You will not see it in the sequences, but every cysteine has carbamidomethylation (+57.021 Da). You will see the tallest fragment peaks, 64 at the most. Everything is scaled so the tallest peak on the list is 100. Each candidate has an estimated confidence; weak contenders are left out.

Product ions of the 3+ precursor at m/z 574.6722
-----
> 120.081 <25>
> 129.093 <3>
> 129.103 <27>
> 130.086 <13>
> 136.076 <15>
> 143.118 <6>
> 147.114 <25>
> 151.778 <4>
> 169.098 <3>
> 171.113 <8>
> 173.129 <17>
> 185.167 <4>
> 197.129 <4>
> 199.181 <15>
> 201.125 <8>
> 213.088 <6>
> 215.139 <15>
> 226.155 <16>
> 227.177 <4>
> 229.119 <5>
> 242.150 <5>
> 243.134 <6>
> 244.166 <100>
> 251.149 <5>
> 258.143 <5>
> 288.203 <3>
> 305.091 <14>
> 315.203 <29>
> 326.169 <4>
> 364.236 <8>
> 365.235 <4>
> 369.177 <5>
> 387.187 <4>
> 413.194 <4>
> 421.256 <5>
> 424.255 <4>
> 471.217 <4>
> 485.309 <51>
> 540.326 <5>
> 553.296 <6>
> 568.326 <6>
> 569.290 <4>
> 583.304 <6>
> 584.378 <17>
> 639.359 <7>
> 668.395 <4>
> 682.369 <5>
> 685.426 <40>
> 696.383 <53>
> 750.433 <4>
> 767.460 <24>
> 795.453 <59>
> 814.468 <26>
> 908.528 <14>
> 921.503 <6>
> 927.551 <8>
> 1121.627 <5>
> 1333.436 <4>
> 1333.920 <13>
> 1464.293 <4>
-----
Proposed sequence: ILHGFAGVLETVGLAPK (very high, 99%)
Modifications: none; Precursor error: +4.2 ppm; Share of listed intensity explained: 82%; Cleavages seen: 14 of 16; Measured neutral mass: 1720.995 Da
Assignments:
* 244.17 = y2
* 795.45 = b8
* 696.38 = b7
* 485.31 = y5
* 685.43 = y7
* 315.20 = y3
* 129.10 = y1-H2O
* 814.47 = y8
* 120.08 = imm. F
* 147.11 = y1
* 767.46 = a8
* 173.13 = internal TV-CO
* 584.38 = y6
* 226.16 = y2-H2O
* 199.18 = a2
* 215.14 = internal LE-CO
* 130.09 = y1-NH3
* 171.11 = internal GL
* 364.24 = b3
* 201.13 = internal TV
* 927.55 = y9
* 639.36 = b6
* 143.12 = internal GL-CO
* 568.33 = b5
* 243.13 = internal LE
* 251.15 = internal LH
* 421.26 = b4
* 258.14 = internal TVG
* 242.15 = internal GLA
* 540.33 = a5
* 668.40 = y7-NH3
* 413.19 = internal HGFA
* 227.18 = b2
* 387.19 = internal ETVG
* 169.10 = internal AP

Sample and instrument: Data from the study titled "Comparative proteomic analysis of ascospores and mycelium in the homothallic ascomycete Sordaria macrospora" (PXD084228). This one is from Sordaria macrospora. Sample conditions: genotype: wild type; medium: SWG medium. Protease: trypsin. The instrument in this experiment was Q Exactive HF; ions were fragmented by HCD.